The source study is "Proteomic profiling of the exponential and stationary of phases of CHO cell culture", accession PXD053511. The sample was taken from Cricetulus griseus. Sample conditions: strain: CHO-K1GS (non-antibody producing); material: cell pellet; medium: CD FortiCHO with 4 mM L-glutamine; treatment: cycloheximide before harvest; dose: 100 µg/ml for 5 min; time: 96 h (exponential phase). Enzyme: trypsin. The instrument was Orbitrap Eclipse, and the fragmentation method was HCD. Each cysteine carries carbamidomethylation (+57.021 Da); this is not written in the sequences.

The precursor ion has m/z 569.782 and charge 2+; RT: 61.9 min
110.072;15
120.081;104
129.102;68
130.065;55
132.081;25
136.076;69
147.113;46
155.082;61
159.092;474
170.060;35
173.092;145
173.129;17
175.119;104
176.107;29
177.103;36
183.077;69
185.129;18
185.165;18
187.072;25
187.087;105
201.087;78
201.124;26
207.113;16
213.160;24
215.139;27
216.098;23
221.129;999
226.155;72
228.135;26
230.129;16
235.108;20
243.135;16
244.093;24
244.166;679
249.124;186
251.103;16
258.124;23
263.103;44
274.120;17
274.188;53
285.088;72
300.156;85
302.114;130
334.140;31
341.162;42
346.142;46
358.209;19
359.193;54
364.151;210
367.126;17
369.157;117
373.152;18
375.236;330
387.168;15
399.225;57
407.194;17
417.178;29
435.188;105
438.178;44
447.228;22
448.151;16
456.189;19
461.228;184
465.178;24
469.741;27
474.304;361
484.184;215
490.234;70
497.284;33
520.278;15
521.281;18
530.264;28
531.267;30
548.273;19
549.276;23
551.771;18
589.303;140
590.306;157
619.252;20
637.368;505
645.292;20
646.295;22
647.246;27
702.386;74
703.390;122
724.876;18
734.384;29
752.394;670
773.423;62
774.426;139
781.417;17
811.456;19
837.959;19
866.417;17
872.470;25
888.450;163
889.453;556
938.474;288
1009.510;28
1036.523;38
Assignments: y1 +R (175.119); y2 +V (274.188); y3 +T (375.236); y4 +V (474.304); y5 +Y (637.368); y6 +D (752.394); y7 +W (938.474); y7 2+ (469.741); y8 +A (1009.510); b2 +EA (201.087); b3 +W (387.168); y3-NH3 (358.209); y6-H2O (734.384); y7-NH3 2+ (461.228); b2-H2O (183.077); b3-H2O (369.157); b4-H2O (484.184); b5-H2O (647.246); a2 (173.092); int. AWD (373.152); int. WDY (465.178); Imm-Y (136.076); Imm-W (159.092)
Peptide candidates:
1. EAWDYVTVR - 0.99
Modifications: none; Calculated monoisotopic mass: 1137.5455 Da; Matched intensity: 40%; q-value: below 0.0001; Protein match: Carboxypeptidase (Scpep1, G3H1D5); Stretches of unproven order: none
Another precursor seems to contribute: TFDAIVMDPK, charge 2, m/z 568.79; its peaks: y1 (147.113); y2 (244.166); b2 (249.124); y3 (359.193); b3 (364.151); b4 (435.188); y4 (490.234); b5 (548.273); y5 (589.303); y6 (702.386); y7 (773.423); y8 (888.450)